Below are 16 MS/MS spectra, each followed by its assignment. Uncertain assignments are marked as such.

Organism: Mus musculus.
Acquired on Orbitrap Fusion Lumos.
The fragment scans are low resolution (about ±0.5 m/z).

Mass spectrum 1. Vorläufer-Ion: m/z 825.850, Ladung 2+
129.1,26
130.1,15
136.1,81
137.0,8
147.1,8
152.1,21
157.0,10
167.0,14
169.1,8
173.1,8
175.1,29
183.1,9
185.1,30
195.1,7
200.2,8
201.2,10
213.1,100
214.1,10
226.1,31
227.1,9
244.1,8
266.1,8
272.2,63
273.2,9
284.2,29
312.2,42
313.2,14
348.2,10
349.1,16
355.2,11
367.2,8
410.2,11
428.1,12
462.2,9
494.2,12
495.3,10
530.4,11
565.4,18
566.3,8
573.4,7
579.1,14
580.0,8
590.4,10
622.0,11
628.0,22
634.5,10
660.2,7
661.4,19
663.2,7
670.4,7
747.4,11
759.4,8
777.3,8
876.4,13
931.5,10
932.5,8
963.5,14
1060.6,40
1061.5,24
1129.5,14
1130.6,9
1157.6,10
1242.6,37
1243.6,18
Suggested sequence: LSPKS[+79.9663]DIS[+79.9663]PLT[+79.9663]PR, probability 75% or LS[+79.9663]PKSDIS[+79.9663]PLT[+79.9663]PR, probability 15% or LS[+79.9663]PKS[+79.9663]DISPLT[+79.9663]PR, probability 5%
Positional isomers that this scan does not fully resolve.
Assignments for the first candidate: [(157.0, "y1-H2O"), (173.1, "a2"), (175.1, "y1"), (183.1, "b2-H2O"), (201.2, "b2"), (272.2, "y2"), (355.2, "y3-H3PO4"), (367.2, "y6-H3PO4^2+"), (494.2, "b9-H3PO4^2+"), (565.4, "y5-H3PO4 or a5"), (663.2, "y5")]

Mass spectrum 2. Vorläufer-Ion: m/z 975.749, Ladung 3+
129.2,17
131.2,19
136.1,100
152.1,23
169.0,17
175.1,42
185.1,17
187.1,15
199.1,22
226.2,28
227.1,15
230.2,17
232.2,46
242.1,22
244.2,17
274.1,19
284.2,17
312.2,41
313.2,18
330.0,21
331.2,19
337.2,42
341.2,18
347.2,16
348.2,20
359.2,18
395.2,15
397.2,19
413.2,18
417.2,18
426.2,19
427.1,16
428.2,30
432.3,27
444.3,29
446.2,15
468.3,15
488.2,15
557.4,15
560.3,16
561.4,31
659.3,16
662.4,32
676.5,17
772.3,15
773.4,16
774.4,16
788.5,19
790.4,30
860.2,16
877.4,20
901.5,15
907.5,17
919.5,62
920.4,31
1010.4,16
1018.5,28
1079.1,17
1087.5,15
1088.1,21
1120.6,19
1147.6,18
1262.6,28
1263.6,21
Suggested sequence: none found

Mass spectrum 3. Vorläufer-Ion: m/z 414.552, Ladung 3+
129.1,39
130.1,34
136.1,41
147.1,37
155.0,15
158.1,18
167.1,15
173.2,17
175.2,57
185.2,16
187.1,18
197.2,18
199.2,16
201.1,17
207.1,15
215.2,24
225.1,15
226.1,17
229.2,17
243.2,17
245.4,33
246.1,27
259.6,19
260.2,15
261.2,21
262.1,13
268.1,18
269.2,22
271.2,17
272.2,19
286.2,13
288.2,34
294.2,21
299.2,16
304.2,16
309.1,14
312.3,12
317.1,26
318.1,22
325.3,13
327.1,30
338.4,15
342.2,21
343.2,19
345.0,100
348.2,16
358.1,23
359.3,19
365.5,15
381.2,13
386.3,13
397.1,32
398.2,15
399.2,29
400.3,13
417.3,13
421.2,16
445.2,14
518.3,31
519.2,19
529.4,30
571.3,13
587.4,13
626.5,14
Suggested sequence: TLHS[+79.9663]PPLQLR, probability 80% or T[+79.9663]LHSPPLQLR, probability 20%
Positional isomers that this scan does not fully resolve.
Assignments for the first candidate: [(175.2, "y1"), (215.2, "b2"), (288.2, "y2"), (421.2, "b4-H3PO4"), (529.4, "y4"), (626.5, "y5")]

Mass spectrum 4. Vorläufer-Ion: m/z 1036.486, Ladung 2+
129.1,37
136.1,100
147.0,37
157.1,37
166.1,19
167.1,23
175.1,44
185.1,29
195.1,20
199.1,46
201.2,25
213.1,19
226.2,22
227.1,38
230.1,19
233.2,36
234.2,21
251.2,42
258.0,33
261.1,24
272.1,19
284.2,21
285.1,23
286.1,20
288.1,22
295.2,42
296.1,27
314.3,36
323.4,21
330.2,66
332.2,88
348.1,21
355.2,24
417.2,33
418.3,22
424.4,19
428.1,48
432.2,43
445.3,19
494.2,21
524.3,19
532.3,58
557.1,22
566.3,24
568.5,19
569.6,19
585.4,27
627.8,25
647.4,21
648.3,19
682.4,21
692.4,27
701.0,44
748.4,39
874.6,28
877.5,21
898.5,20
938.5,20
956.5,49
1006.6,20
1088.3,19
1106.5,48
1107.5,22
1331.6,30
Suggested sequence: LLSPYS[+79.9663]PQTQETDSIGQK, probability 85% or LLS[+79.9663]PYSPQTQETDSIGQK, probability 10%
Positional isomers that this scan does not fully resolve.
Chemical formula: C86H139N22O35P
Assignments for the first candidate: [(129.1, "y1-H2O"), (136.1, "imm. Y"), (147.0, "y1"), (199.1, "a2"), (227.1, "b2"), (314.3, "b3"), (332.2, "y3"), (445.3, "y4"), (494.2, "y9-H2O^2+"), (532.3, "y5"), (647.4, "y6"), (701.0, "y13-H3PO4^2+"), (748.4, "y7"), (874.6, "y16-H3PO4^2+"), (877.5, "y8"), (938.5, "a8"), (1106.5, "y10"), (1107.5, "y10 M+1"), (1331.6, "y12")]

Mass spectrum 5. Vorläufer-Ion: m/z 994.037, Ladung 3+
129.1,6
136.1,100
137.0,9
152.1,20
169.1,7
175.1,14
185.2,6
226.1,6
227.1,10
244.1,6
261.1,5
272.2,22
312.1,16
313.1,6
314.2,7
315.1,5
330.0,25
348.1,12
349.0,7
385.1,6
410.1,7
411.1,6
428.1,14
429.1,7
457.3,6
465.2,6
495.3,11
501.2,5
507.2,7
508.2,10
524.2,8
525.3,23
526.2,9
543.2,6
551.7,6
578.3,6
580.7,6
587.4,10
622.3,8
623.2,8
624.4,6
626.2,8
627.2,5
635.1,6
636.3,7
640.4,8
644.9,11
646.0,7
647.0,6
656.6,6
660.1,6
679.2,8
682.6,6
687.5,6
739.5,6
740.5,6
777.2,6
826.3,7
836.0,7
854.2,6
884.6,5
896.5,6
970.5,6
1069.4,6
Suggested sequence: unidentified

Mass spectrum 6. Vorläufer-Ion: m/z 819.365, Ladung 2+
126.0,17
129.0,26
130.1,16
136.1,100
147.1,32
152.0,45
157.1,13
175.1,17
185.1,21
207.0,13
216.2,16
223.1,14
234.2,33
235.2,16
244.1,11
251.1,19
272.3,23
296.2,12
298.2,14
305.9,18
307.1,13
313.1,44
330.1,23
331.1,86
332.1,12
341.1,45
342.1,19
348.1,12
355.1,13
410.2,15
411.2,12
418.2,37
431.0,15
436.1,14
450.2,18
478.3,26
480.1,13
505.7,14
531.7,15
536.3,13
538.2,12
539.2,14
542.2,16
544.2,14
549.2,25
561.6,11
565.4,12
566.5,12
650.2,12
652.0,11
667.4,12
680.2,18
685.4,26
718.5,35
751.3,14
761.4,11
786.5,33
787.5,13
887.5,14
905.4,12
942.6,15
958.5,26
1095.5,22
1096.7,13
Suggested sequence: S[+79.9663]DPYHATTGPLSPSK, probability 85% or SDPY[+79.9663]HATTGPLSPSK, probability 10%
Positional isomers that this scan does not fully resolve.
Chemical formula: C68H105N18O27P
Assignments for the first candidate: [(129.0, "y1-H2O"), (136.1, "imm. Y"), (147.1, "y1"), (185.1, "b2-H3PO4"), (216.2, "y2-H2O"), (234.2, "y2"), (313.1, "y3-H2O"), (331.1, "y3"), (418.2, "y4"), (667.4, "y7-H2O"), (680.2, "b5"), (685.4, "y7"), (751.3, "b6"), (786.5, "y8"), (787.5, "y8 M+1"), (887.5, "y9"), (958.5, "y10"), (1095.5, "y11"), (1096.7, "y11 M+1")]

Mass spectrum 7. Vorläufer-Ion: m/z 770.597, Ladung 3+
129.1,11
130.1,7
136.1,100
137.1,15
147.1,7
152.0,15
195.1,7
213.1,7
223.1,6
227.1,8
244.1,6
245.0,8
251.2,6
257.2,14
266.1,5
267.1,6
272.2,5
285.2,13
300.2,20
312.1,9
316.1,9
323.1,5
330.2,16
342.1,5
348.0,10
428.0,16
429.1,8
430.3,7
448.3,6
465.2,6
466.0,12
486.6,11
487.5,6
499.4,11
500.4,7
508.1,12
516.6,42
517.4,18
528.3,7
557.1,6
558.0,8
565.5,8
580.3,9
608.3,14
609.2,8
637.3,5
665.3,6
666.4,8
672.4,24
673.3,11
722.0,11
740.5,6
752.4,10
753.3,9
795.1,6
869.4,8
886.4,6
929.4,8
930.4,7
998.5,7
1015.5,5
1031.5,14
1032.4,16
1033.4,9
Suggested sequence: unassigned

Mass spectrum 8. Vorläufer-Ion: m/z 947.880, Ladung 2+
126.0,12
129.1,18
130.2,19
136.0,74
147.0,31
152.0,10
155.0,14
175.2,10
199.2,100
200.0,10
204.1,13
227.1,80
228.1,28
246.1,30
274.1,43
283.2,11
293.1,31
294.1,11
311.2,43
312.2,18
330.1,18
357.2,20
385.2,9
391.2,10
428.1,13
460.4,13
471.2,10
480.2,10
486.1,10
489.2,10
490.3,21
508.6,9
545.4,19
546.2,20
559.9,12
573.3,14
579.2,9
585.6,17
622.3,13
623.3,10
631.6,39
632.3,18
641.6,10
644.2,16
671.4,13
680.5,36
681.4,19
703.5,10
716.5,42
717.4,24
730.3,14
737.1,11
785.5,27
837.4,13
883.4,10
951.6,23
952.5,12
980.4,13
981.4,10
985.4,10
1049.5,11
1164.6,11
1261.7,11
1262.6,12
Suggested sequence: LLLPGS[+79.9663]S[+79.9663]PSS[+79.9663]PEDEVK, probability 70% or LLLPGSS[+79.9663]PS[+79.9663]S[+79.9663]PEDEVK, probability 20% or LLLPGS[+79.9663]SPS[+79.9663]S[+79.9663]PEDEVK, probability 10%
Positional isomers that this scan does not fully resolve.
Assignments for the first candidate: [(129.1, "y1-H2O"), (147.0, "y1"), (199.2, "a2"), (227.1, "b2"), (246.1, "y2"), (490.3, "y4"), (716.5, "y6"), (717.4, "y6 M+1"), (730.3, "b7-H3PO4"), (883.4, "y7")]

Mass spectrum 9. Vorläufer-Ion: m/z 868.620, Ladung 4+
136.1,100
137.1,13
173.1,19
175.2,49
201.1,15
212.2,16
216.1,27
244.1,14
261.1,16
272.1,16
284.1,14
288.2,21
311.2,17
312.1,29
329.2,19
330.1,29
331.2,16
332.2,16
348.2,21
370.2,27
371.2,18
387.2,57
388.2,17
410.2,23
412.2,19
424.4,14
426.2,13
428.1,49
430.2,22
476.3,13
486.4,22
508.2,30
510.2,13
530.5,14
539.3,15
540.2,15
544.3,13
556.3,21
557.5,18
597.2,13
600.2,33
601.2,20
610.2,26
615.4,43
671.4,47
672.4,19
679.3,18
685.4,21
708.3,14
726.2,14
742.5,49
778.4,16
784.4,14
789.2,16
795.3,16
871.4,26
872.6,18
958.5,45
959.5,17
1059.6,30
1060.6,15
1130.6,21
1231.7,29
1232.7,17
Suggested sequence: S[+79.9663]SDASS[+79.9663]ESVQTVSQMEVQSLTATSEAANVPDR, probability 15% or SS[+79.9663]DASS[+79.9663]ESVQTVSQMEVQSLTATSEAANVPDR, probability 10% or SS[+79.9663]DAS[+79.9663]SESVQTVSQMEVQSLTATSEAANVPDR, probability 5% or S[+79.9663]SDAS[+79.9663]SESVQTVSQMEVQSLTATSEAANVPDR, probability 5%
Positional isomers that this scan does not fully resolve.
Assignments for the first candidate: [(175.2, "y1"), (272.1, "b3-H3PO4"), (370.2, "b3 or y3-NH3"), (387.2, "y3"), (388.2, "y3 M+1"), (430.2, "b5-H3PO4"), (486.4, "y4"), (510.2, "b5-H2O"), (530.5, "y10^2+"), (597.2, "b6-H3PO4"), (600.2, "y5"), (671.4, "y6"), (672.4, "y6 M+1"), (726.2, "b7-H3PO4"), (742.5, "y7"), (871.4, "y8"), (872.6, "y8 M+1"), (958.5, "y9"), (959.5, "y9 M+1"), (1059.6, "y10"), (1060.6, "y10 M+1"), (1130.6, "y11"), (1231.7, "y12"), (1232.7, "y12 M+1")]

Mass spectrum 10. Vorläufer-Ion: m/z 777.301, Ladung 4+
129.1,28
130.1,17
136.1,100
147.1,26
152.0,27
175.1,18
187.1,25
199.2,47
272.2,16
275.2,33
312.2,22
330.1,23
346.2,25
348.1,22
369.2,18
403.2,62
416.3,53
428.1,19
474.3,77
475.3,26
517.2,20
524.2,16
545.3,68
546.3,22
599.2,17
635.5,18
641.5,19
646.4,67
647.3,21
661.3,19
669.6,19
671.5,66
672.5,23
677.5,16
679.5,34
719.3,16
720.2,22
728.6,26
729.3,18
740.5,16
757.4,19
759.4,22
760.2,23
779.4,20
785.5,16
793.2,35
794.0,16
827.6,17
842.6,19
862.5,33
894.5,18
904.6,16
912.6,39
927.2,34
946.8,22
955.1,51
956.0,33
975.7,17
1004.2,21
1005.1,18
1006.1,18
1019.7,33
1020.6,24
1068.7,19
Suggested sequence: unidentified

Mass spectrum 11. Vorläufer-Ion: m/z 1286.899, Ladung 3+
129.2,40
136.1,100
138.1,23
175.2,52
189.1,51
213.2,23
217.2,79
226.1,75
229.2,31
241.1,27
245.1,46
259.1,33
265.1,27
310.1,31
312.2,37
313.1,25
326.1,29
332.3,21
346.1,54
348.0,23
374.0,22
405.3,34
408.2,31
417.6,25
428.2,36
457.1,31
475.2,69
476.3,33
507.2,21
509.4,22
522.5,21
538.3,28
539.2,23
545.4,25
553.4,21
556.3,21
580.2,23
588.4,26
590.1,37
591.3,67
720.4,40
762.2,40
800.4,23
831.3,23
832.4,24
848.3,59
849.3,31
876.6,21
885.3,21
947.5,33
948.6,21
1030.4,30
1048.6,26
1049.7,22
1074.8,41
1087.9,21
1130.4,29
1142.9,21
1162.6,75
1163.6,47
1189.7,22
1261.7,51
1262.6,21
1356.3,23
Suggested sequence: SEEELDESNPFYEPKPTS[+79.9663]PNNLVNTVQEGETER, probability 80% or SEEELDESNPFYEPKPT[+79.9663]SPNNLVNTVQEGETER, probability 10%
Positional isomers that this scan does not fully resolve.
Assignments for the first candidate: [(136.1, "imm. Y"), (175.2, "y1"), (189.1, "a2"), (217.2, "b2"), (346.1, "b3"), (405.3, "y3"), (475.2, "b4"), (588.4, "b5"), (591.3, "y5"), (720.4, "y6"), (832.4, "b7"), (848.3, "y7"), (849.3, "y7 M+1"), (885.3, "y16-H3PO4^2+"), (947.5, "y8"), (948.6, "y8 M+1"), (1048.6, "y9"), (1049.7, "y9 M+1"), (1130.4, "b10"), (1162.6, "y10"), (1163.6, "y10 M+1"), (1261.7, "y11"), (1262.6, "y11 M+1"), (1356.3, "y23-H2O^2+")]

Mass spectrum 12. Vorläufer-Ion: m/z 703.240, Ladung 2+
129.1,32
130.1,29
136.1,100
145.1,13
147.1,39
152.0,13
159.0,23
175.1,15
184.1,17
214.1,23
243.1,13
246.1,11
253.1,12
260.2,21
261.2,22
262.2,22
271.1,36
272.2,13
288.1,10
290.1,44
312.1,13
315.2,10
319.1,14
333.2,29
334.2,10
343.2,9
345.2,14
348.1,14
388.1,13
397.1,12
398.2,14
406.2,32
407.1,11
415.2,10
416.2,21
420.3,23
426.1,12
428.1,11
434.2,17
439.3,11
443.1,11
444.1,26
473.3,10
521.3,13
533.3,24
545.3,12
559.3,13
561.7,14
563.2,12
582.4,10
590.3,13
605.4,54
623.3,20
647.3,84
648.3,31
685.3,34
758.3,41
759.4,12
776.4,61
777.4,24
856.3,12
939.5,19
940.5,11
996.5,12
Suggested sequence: SGS[+79.9663]GYEGS[+79.9663]TSWK, probability 90%
Chemical formula: C53H78N14O27P2
Assignments: [(129.1, "y1-H2O"), (136.1, "imm. Y"), (145.1, "b2"), (147.1, "y1"), (159.0, "imm. W"), (214.1, "b3-H3PO4"), (271.1, "b4-H3PO4"), (312.1, "b3"), (315.2, "y2-H2O"), (333.2, "y2"), (420.3, "y3"), (434.2, "b5-H3PO4"), (521.3, "y4"), (563.2, "b6-H3PO4"), (590.3, "y5-H3PO4"), (647.3, "y6-H3PO4"), (648.3, "y6-H3PO4 M+1"), (776.4, "y7-H3PO4"), (777.4, "y7-H3PO4 M+1"), (856.3, "y7-H2O"), (939.5, "y8-H3PO4"), (940.5, "y8-H3PO4 M+1"), (996.5, "y9-H3PO4")]

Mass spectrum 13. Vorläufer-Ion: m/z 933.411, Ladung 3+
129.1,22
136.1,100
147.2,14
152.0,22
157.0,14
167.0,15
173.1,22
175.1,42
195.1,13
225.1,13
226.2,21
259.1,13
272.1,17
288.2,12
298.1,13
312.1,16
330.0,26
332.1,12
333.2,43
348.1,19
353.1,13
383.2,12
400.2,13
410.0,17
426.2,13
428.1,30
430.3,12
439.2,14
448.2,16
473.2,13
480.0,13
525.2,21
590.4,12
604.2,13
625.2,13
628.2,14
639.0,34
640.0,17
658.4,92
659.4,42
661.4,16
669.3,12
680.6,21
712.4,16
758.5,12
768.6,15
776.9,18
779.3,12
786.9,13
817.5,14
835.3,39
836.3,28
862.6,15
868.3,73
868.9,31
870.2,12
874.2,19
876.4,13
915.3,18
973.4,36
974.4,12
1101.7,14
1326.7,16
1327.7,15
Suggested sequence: TAAPS[+79.9663]PDRRDSAS[+79.9663]PGAASGLDPLDSAR, probability 70% or T[+79.9663]AAPSPDRRDSAS[+79.9663]PGAASGLDPLDSAR, probability 15% or TAAPSPDRRDS[+79.9663]AS[+79.9663]PGAASGLDPLDSAR, probability 10%
Positional isomers that this scan does not fully resolve.
Assignments for the first candidate: [(167.0, "y3^2+"), (173.1, "b2"), (175.1, "y1"), (226.2, "b3-H2O"), (333.2, "y3"), (448.2, "y4"), (525.2, "b10-H3PO4^2+"), (590.4, "b17^3+"), (604.2, "b12-H3PO4^2+"), (658.4, "y6"), (659.4, "y6 M+1"), (876.4, "b8"), (1101.7, "y11"), (1326.7, "y14"), (1327.7, "y14 M+1")]

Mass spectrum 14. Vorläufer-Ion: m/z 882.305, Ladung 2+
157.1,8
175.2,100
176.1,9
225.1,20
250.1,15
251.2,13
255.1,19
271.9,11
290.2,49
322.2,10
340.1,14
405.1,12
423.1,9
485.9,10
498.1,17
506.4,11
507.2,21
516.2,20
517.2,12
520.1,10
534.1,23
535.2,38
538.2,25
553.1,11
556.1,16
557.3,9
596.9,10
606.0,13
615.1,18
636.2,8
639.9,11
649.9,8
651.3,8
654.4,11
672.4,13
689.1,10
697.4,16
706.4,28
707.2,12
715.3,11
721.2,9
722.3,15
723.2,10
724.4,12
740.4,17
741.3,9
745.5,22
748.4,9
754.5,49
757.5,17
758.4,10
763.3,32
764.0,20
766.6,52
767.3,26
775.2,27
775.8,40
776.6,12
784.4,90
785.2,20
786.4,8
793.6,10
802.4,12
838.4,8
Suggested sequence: HSDT[+79.9663]DS[+79.9663]DRREDDR, probability 98%
Chemical formula: C59H96N24O35P2
Assignments: [(157.1, "y1-H2O"), (175.2, "y1"), (225.1, "b2"), (290.2, "y2"), (322.2, "b3-H2O"), (340.1, "b3"), (405.1, "y3"), (423.1, "b4-H3PO4"), (534.1, "y4"), (538.2, "b5-H3PO4"), (636.2, "b5")]

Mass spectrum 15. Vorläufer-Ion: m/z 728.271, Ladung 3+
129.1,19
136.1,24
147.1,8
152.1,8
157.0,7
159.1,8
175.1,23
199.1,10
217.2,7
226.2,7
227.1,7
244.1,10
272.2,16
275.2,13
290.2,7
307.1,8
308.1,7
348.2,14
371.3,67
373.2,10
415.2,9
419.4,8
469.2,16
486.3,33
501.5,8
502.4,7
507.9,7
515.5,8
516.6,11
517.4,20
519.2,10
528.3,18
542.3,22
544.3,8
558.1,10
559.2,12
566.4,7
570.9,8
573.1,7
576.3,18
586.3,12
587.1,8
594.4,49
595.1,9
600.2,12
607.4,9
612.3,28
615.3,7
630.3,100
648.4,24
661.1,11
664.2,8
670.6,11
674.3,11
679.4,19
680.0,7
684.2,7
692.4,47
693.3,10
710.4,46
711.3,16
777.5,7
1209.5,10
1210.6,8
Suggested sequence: no reliable match

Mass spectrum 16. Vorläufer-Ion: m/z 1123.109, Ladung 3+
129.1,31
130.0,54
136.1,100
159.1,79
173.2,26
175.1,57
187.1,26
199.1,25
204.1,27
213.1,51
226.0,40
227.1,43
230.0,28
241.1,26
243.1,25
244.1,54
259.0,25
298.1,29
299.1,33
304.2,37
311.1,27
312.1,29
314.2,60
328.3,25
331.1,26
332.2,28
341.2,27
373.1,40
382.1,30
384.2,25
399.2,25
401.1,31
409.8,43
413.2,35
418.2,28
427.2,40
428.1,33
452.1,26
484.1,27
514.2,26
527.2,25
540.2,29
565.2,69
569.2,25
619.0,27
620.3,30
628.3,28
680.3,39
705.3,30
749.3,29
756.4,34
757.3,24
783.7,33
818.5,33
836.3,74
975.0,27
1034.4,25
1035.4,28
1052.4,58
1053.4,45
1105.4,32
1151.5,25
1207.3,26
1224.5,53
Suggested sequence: TPDLSNQNSSDQANEEWETASESS[+79.9663]DFNER, probability 70% or TPDLSNQNSSDQANEEWETASES[+79.9663]SDFNER, probability 25%
Positional isomers that this scan does not fully resolve.
Assignments for the first candidate: [(159.1, "imm. W"), (175.1, "y1"), (199.1, "b2"), (304.2, "y2"), (314.2, "b3"), (399.2, "a4"), (418.2, "y3"), (427.2, "b4"), (514.2, "b5"), (565.2, "y4"), (628.3, "b6"), (680.3, "y5"), (749.3, "y6-H3PO4"), (756.4, "b7"), (836.3, "y7-H3PO4"), (1052.4, "y9-H3PO4"), (1053.4, "y9-H3PO4 M+1"), (1224.5, "y11-H3PO4")]